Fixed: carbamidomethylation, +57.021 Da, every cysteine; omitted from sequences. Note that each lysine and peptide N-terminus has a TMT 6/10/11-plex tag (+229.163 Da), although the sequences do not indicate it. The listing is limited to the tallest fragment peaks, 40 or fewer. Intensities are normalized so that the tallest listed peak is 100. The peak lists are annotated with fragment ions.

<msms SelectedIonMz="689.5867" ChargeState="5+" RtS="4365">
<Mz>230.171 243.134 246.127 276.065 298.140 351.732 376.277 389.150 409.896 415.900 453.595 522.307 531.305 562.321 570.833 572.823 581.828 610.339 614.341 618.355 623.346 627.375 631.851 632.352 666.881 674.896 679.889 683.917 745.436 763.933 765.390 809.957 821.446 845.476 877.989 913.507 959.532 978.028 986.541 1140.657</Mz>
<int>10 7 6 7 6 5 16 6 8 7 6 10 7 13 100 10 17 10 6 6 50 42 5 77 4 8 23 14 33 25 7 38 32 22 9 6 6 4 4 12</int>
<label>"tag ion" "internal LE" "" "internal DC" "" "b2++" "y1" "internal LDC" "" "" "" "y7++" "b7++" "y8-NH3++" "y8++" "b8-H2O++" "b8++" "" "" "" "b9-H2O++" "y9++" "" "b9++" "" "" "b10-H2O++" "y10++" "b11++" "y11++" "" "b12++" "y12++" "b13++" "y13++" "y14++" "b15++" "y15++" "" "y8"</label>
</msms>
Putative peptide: KDGSASGTTLLEALDCILPPTRPTDK
Estimated probability: 0.99
Modified residues: only the fixed ones
Molecular formula: C141[13C]12H258N35[15N]3O48S
Theoretical neutral mass: 3442.8950 Da
Bonds covered: 14 of 25
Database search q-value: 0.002

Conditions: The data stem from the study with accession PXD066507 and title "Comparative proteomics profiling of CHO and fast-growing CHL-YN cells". Taxon: Cricetulus griseus. Experimental condition: tmt channels: CHO-K1-IgG cells, CHL-YN-IgG cells, lung tissue (triplicates); fraction: 12. The proteins underwent trypsin digestion. The instrument was Orbitrap Fusion Lumos, and the fragmentation method was HCD.